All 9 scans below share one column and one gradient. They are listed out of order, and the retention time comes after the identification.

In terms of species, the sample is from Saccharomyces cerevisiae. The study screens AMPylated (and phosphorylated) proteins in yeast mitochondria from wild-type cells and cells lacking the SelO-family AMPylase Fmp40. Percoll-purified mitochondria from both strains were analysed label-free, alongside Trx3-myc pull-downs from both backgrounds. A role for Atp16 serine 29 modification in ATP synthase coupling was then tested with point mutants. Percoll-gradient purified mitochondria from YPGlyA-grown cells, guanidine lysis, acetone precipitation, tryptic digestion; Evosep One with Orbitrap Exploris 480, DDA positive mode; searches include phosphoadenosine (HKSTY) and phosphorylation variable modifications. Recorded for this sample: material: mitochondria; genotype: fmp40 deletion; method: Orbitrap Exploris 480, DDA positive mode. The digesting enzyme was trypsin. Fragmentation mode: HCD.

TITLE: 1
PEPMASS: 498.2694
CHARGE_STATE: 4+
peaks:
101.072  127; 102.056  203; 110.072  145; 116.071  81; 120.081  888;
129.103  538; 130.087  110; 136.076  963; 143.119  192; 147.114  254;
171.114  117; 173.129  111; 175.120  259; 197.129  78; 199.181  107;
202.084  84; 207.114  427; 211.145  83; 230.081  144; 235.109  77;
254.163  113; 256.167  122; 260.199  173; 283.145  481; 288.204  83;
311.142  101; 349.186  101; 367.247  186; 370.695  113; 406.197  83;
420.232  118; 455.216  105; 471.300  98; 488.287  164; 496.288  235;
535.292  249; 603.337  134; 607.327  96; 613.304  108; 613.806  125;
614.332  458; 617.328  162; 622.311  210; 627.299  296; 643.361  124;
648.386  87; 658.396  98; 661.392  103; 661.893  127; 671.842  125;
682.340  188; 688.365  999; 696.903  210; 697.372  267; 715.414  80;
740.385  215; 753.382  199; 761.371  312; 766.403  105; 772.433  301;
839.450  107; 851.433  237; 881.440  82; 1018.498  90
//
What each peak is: 147.114 y(1)+ +K, 535.292 y(4)+ +LM[Oxidation]Q, 648.386 y(5)+ +L, 254.163 b(2)+ +RP, 367.247 b(3)+ +I, 496.288 b(4)+ +E, 643.361 b(5)+ +F, 622.311 b(10)++, 671.842 b(11)++ +V, 129.103 y(1)-H2O+, 130.087 y(1)-NH3+, 175.120 b(3)-H2O++, 613.304 b(10)-H2O++, 101.072 Q immonium, 102.056 E immonium, 120.081 F immonium, 613.806 b(10)-H2O++ iso1
Candidates:
- RPIEFENDKNVLLM[Oxidation]QK, 99%
RT (min): 33.2

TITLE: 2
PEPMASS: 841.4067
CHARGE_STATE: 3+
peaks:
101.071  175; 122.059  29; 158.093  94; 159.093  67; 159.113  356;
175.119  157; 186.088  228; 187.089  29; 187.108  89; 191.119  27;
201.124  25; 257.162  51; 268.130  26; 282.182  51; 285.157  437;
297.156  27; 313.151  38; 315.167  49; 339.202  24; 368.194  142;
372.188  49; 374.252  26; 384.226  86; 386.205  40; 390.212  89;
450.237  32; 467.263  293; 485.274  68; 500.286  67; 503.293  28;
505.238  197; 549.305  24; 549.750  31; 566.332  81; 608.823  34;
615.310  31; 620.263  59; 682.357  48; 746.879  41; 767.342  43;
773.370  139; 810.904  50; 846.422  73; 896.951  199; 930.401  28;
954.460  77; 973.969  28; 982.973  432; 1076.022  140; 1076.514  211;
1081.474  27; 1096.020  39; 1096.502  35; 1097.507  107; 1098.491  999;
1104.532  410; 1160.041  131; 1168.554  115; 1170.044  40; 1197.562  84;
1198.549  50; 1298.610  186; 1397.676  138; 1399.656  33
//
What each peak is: 175.119 y(1)+ +R, 374.252 y(3)+ +AK, 503.293 y(4)+ +E, 608.823 y(10)++, 682.357 y(11)++ +F, 746.879 y(12)++ +E, 810.904 y(13)++ +Q, 846.422 y(14)++ +A, 896.951 y(15)++ +T, 954.460 y(16)++ +D, 982.973 y(17)++ +G, 1076.022 y(18)++ +W, 1104.532 y(19)++ +G, 1168.554 y(20)++ +Q, 187.108 b(2)+ +SV, 315.167 b(3)+ +Q, 372.188 b(4)+ +G, 158.093 y(1)-NH3+, 615.310 y(5)-NH3+, 973.969 y(17)-H2O++, 1096.020 y(19)-NH3++, 1160.041 y(20)-NH3++, 297.156 b(3)-H2O+, 159.113 a(2)+, 285.157 int(VQG), 101.071 Q immonium, 159.093 W immonium, 1076.514 y(18)++ iso1
Candidates:
- SVQGWGDTAQEFGREELEEAKR, 99%
RT (min): 51.0

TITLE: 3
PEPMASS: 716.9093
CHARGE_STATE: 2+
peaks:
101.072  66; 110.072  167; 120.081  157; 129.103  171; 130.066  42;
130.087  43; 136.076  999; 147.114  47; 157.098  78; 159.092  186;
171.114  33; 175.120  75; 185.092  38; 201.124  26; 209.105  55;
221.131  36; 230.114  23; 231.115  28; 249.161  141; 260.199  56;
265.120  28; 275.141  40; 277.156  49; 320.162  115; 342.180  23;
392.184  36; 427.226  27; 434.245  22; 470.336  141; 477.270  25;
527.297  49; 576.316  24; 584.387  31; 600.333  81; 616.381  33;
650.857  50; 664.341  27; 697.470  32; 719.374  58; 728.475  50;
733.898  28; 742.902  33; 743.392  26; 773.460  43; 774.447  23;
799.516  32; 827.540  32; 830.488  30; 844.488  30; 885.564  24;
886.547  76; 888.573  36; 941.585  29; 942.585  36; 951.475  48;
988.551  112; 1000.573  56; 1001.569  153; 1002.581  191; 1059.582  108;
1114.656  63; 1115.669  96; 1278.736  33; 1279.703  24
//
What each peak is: 147.114 y(1)+ +K, 260.199 y(2)+ +L, 470.336 y(4)+ +PL, 584.387 y(5)+ +N, 697.470 y(6)+ +L, 1000.573 y(9)+ +DST, 157.098 b(2)+ +GV, 320.162 b(3)+ +Y, 130.087 y(1)-NH3+, 129.103 a(2)+, 392.184 int(YLD), 136.076 Y immonium
Candidates:
- GVYLDSTLNPLLK, 99%
RT (min): 64.2

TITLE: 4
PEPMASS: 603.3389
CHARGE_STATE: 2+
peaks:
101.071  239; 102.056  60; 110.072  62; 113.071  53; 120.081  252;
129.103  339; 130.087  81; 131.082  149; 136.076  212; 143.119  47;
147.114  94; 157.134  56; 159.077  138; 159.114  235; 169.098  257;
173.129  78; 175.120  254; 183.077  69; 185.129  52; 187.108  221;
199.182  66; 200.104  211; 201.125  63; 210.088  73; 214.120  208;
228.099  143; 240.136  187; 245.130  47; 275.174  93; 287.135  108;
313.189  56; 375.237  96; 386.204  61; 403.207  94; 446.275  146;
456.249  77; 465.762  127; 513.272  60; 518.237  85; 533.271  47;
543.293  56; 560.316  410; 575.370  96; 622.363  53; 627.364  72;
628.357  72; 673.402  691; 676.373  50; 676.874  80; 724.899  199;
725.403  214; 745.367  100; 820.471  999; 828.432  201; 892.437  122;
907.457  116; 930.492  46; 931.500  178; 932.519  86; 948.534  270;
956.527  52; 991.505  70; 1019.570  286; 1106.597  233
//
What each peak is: 175.120 y(1)+ +R, 375.237 y(3)+ +SI, 446.275 y(4)+ +A, 560.316 y(5)+ +N, 673.402 y(6)+ +L, 820.471 y(7)+ +F, 948.534 y(8)+ +Q, 1019.570 y(9)+ +A, 1106.597 y(10)+ +S, 187.108 b(2)+ +VS, 386.204 b(4)+ +AQ, 533.271 b(5)+ +F, 543.293 y(5)-NH3+, 931.500 y(8)-NH3+, 465.762 y(8)-H2O++, 169.098 b(2)-H2O+, 240.136 b(3)-H2O+, 159.114 a(2)+, 131.082 int(SA-CO), 159.077 int(SA), 173.129 int(SI-CO), 200.104 int(AQ), 201.125 int(SI), 287.135 int(SAQ), 101.071 Q immonium, 120.081 F immonium
Candidates:
- VSAQFLNASIR, 99%
RT (min): 43.3

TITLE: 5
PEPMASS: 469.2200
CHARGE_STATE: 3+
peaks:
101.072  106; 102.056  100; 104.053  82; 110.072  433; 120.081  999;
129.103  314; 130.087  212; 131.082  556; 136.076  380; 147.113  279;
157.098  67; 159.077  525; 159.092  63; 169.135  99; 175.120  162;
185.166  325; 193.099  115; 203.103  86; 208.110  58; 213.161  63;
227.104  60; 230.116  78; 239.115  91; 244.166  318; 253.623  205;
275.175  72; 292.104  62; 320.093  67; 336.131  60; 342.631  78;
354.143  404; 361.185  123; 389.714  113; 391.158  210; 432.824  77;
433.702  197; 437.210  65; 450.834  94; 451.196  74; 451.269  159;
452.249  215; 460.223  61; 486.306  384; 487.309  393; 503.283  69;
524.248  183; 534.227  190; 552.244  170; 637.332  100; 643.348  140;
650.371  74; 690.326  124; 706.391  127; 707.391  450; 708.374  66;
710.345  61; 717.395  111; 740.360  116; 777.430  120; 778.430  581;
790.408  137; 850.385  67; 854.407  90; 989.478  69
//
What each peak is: 147.113 y(1)+ +K, 275.175 y(2)+ +Q, 503.283 y(4)+ +DL, 854.407 y(7)+ +FGM[Oxidation], 239.115 b(2)+ +HT, 354.143 b(3)+ +D, 451.196 b(4)+ +P, 552.244 b(5)+ +T, 129.103 y(1)-H2O+, 130.087 y(1)-NH3+, 790.408 y(7)-CH4SO+, 336.131 b(3)-H2O+, 534.227 b(5)-H2O+, 524.248 a(5)+, 320.093 int(GM[Oxidation]D), 101.072 Q immonium, 104.053 M immonium, 110.072 H immonium, 120.081 F immonium
Candidates:
- HTDPTFGM[Oxidation]DLQK, 99%
Another precursor seems to contribute: SAAGYPLTR, 2+, precursor 468.25. Ions: 159.077 b(2)+, 175.120 y(1)+, 230.116 b(3)+, 486.306 y(4)+, 706.391 y(6)+, 777.430 y(7)+
RT (min): 19.8

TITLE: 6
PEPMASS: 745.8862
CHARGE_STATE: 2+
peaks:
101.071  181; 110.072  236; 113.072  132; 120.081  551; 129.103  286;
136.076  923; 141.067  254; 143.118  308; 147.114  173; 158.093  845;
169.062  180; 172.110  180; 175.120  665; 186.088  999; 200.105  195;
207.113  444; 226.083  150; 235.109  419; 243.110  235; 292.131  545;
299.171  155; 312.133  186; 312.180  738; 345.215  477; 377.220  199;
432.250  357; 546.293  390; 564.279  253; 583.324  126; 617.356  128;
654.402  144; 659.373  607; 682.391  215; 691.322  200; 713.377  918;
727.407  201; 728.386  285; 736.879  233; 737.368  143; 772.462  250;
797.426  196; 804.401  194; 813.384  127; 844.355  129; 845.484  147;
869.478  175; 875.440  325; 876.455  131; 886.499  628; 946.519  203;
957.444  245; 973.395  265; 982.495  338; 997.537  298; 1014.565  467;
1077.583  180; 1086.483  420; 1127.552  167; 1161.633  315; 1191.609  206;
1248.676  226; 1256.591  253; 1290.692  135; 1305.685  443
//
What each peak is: 147.114 y(1)+ +K, 345.215 y(3)+ +PT, 432.250 y(4)+ +S, 546.293 y(5)+ +N, 659.373 y(6)+ +L, 772.462 y(7)+ +L, 886.499 y(8)+ +N, 1014.565 y(9)+ +Q, 1161.633 y(10)+ +F, 1248.676 y(11)+ +S, 1305.685 y(12)+ +G, 186.088 b(2)+ +NA, 243.110 b(3)+ +G, 129.103 y(1)-H2O+, 869.478 y(8)-NH3+, 997.537 y(9)-NH3+, 169.062 b(2)-NH3+, 226.083 b(3)-NH3+, 312.133 b(4)-H2O+, 158.093 a(2)+, 736.879 precursor-H2O++, 737.368 precursor-NH3++, 207.113 int(SF-CO), 235.109 int(SF), 292.131 int(GSF), 101.071 Q immonium, 120.081 F immonium
Candidates:
- NAGSFQNLLNSPTK, 99%
RT (min): 46.3

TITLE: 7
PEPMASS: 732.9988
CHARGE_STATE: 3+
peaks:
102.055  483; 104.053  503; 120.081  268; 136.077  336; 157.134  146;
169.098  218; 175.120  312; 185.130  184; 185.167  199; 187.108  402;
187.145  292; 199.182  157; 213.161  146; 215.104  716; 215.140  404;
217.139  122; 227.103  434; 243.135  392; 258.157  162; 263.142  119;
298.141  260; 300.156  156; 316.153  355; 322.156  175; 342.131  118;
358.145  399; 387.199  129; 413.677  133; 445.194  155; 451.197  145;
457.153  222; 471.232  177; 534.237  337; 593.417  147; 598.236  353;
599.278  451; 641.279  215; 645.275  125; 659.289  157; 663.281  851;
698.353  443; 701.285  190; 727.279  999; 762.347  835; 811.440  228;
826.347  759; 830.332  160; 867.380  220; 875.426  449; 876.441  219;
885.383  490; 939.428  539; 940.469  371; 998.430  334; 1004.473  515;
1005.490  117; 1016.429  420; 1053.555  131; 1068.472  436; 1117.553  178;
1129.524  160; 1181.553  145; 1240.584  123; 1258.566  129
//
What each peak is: 175.120 y(1)+ +R, 322.156 y(2)+ +M[Oxidation], 451.197 y(3)+ +E, 598.236 y(4)+ +M[Oxidation], 727.279 y(5)+ +E, 826.347 y(6)+ +V, 413.677 y(6)++, 939.428 y(7)+ +L, 1068.472 y(8)+ +E, 1181.553 y(9)+ +L, 215.104 b(2)+ +VD, 316.153 b(3)+ +T, 659.289 b(6)+ +IDD, 885.383 b(8)+ +PE, 1016.429 b(9)+ +M, 1129.524 b(10)+ +L, 1258.566 b(11)+ +E, 258.157 y(2)-CH4SO+, 387.199 y(3)-CH4SO+, 534.237 y(4)-CH4SO+, 663.281 y(5)-CH4SO+, 762.347 y(6)-CH4SO+, 1004.473 y(8)-CH4SO+, 298.141 b(3)-H2O+, 641.279 b(6)-H2O+, 867.380 b(8)-H2O+, 998.430 b(9)-H2O+, 187.108 a(2)+, 185.167 int(LV-CO), 187.145 int(TI-CO), 213.161 int(LV), 215.140 int(TI), 227.103 int(PE), 243.135 int(LE), 342.131 int(DPE), 358.145 int(PEM), 445.194 int(DTID), 471.232 int(PEML), 102.055 E immonium, 104.053 M immonium
Candidates:
- VDTIDDPEMLELVEM[Oxidation]EM[Oxidation]R, 99%
RT (min): 70.5

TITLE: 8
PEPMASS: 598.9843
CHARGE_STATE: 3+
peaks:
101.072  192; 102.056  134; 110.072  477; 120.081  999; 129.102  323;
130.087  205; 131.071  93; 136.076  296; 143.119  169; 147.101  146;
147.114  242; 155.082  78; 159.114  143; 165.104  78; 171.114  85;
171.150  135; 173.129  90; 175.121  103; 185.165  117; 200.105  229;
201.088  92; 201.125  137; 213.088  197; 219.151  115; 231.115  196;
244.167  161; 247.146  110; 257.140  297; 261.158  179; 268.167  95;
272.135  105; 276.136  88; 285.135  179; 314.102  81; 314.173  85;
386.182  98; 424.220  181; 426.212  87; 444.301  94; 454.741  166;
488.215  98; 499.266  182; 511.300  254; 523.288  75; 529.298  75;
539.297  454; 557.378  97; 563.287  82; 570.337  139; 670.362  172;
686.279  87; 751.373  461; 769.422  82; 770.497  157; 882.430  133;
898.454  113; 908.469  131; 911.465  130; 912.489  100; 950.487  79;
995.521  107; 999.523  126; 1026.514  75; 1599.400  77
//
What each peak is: 147.114 y(1)+ +K, 261.158 y(2)+ +N, 424.220 y(3)+ +Y, 523.288 y(4)+ +V, 670.362 y(5)+ +F, 769.422 y(6)+ +V, 272.135 b(2)+ +RD, 426.212 b(4)+ +PG, 539.297 b(5)+ +L, 751.373 b(7)+ +PD, 898.454 b(8)+ +F, 1026.514 b(9)+ +Q, 563.287 b(10)++ +V, 129.102 y(1)-H2O+, 130.087 y(1)-NH3+, 511.300 a(5)+, 268.167 int(PGL), 488.215 int(PDFQ), 101.072 Q immonium, 120.081 F immonium, 136.076 Y immonium
Candidates:
- RDPGLPDFQVFVYNK, 90%
RT (min): 63.4

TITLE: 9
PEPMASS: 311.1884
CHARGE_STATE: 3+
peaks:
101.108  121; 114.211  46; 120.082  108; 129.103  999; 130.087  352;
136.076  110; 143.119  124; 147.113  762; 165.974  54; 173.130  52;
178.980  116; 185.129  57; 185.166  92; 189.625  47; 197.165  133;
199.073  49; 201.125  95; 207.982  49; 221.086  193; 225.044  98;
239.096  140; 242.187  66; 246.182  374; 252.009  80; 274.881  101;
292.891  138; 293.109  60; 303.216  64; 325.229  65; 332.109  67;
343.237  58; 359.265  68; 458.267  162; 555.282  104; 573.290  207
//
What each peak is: 147.113 y(1)+ +K, 246.182 y(2)+ +V, 359.265 y(3)+ +L, 242.187 b(2)+ +KI, 343.237 b(3)+ +T, 458.267 b(4)+ +D, 573.290 b(5)+ +D, 129.103 y(1)-H2O+, 130.087 y(1)-NH3+, 325.229 b(3)-H2O+, 555.282 b(5)-H2O+, 101.108 a(1)+, 332.109 int(TDD)
Candidates:
- KITDDLVK, 99%
RT (min): 17.9